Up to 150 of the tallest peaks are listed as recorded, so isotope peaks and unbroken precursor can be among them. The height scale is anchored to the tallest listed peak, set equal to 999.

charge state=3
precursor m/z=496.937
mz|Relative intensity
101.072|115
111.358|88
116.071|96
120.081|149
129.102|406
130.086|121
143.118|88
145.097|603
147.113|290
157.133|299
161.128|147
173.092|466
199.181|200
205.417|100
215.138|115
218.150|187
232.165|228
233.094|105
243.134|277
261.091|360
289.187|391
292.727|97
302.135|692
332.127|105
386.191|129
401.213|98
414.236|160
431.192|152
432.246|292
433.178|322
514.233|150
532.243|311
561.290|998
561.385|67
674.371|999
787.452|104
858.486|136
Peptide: TAEMIVAIIEEAAK
Chance of being right: 0.90
Lower-ranked matches: none
Elemental formula: C65H113N15O22S | Matched intensity: 37% | Bond coverage: 6 of 13 | Protein: Tripeptidase T (yqjE, A0AAX3RK79) | Residues: 358-371 | Protein's organism: Bacillus subtilis
Ions assigned:
y1 +K: 147.113
y2 +A: 218.150
y3 +A: 289.187
y3^2: 145.097
b2 +TA: 173.092
b3 +E: 302.135
b4 +M: 433.178
y1-18: 129.102
y1-17: 130.086
internal-AEM: 332.127

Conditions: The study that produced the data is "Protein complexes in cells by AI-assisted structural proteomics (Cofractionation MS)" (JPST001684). The sample derives from Bacillus subtilis subsp. subtilis str. 168. Sample conditions: strain: 168. Peptides were produced with trypsin as the protease. Instrument for these spectra: Q Exactive.